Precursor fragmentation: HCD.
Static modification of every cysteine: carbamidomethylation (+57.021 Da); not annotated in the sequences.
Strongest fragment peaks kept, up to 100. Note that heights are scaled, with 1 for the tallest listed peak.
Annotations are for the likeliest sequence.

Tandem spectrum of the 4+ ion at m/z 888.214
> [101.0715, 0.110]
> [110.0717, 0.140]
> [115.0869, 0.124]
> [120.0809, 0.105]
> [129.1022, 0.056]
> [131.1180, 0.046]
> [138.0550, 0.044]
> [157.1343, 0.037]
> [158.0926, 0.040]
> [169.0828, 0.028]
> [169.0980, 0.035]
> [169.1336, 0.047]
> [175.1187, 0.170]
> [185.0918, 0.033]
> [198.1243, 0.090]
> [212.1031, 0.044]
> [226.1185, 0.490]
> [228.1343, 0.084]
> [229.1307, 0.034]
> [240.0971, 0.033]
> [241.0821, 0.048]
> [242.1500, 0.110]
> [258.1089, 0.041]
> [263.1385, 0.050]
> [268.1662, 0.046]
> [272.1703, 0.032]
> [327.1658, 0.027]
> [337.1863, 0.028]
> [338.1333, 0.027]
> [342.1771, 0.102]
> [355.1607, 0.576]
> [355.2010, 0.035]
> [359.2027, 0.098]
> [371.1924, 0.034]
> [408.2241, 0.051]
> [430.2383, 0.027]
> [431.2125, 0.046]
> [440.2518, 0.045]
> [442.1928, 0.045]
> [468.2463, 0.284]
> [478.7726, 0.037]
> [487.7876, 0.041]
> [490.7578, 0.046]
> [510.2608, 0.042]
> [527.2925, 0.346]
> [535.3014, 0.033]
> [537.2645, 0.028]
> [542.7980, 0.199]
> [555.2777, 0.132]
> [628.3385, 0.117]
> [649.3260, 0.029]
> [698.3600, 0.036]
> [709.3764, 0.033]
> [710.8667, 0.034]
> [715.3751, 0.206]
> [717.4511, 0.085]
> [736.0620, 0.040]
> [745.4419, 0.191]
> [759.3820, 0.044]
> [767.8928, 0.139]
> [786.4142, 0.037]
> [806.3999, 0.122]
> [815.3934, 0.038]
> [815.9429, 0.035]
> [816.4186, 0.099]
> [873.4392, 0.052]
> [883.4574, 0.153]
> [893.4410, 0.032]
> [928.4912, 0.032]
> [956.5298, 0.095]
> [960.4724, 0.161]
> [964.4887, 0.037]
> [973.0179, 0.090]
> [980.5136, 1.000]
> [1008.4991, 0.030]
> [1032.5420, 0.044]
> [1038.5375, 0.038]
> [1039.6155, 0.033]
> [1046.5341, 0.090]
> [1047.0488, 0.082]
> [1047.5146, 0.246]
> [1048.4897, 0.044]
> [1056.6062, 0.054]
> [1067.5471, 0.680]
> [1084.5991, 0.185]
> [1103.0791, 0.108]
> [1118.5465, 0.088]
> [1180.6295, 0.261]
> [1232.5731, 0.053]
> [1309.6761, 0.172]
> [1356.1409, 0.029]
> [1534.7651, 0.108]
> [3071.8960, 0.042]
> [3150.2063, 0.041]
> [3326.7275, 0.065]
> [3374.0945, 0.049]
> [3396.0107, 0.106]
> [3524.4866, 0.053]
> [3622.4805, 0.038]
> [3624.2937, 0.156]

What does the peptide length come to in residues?
It has 35 residues.

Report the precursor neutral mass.
It is 3548.827 Da, since (m/z − 1.00728) × 4 gives that value.

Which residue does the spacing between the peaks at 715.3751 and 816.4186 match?
Peak-to-peak difference 101.0435; matches threonine (T), residue mass 101.0477.

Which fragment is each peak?
101.0715 [imm Q], 110.0717 [imm H], 120.0809 [imm F], 157.1343 [a(2)], 158.0926 [y(1)-NH3], 175.1187 [y(1)], 242.1500 [b(3)], 342.1771 [y(3)-NH3], 359.2027 [y(3)], 430.2383 [y(4)], 478.7726 [b(9)^2], 510.2608 [y(5)-NH3], 527.2925 [y(5)], 535.3014 [b(5)], 542.7980 [b(10)^2], 628.3385 [y(6)], 698.3600 [y(7)-NH3], 715.3751 [y(7)], 717.4511 [a(7)], 745.4419 [b(7)], 816.4186 [y(8)], 956.5298 [b(9)], 960.4724 [y(10)], 964.4887 [b(19)-NH3^2], 973.0179 [b(19)^2], 1046.5341 [b(20)^2], 1047.5146 [y(11)], 1056.6062 [a(10)], 1084.5991 [b(10)], 1103.0791 [b(21)^2], 1118.5465 [y(12)], 1232.5731 [y(13)]

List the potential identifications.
{"ALGHRPIPNQPPTAAHTANFLLNASGSTSTPAPSR": "secure"}

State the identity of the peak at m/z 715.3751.
m/z 715.3751 corresponds to y(7), i.e. the last 7 residues (STPAPSR), charge 1+.

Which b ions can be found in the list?
b3, b5, b7, b9, b10, b19, b20 and b21.